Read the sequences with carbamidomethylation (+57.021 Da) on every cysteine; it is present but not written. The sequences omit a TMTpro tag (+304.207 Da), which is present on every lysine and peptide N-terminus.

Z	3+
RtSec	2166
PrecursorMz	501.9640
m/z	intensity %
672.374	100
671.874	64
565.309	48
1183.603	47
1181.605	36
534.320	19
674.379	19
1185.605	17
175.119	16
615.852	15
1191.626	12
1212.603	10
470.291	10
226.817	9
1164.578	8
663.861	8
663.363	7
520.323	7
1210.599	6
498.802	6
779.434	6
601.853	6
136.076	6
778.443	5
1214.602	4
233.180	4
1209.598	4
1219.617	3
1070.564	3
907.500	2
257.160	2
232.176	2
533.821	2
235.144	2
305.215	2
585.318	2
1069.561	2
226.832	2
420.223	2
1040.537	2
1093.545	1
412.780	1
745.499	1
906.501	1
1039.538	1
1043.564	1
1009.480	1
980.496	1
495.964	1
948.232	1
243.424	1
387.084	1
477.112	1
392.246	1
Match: SKDGAYVR, almost certain, 99%
Formula: C54[13C]14H112N14[15N]4O19
Mass error: -0.0 ppm
Intensity explained: 24%
Cleavages seen: 7 of 7
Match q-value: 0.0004
Measured neutral mass: 1502.870 Da
Peak identities:
- 565.309: y5
- 534.320: b5++
- 175.119: y1
- 615.852: b6++
- 470.291: b3++
- 498.802: b4++
- 136.076: imm. Y
- 257.160: y2-NH3
- 305.215: cleaved tag
- 420.223: y3-NH3
- 412.780: b2++
- 495.964: parent-H2O+++
- 392.246: b1

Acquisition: Peptides were produced with trypsin as the protease. The instrument used was Orbitrap Fusion Lumos.